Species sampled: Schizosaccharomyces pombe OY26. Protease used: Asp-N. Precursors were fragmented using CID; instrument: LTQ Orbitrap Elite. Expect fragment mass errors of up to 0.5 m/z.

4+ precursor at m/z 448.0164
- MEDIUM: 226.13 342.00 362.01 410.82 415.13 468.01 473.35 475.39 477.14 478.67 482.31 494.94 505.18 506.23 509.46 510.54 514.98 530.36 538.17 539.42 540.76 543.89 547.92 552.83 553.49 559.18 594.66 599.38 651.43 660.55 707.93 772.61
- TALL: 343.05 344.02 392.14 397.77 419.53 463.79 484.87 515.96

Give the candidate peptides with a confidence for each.
DKLIEIKNKRPAHIN, near certain

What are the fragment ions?
397.77 y10^3, 475.39 y8^2, 478.67 y12^3, 599.38 b5, 539.42 y9^2, 772.61 b13^2, 660.55 y11^2, 226.13 b2-H2O

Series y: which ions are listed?
y8, y9, y10, y11 and y12.

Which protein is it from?
FACT complex subunit spt16 (spt16, O94267), residues 650 to 664.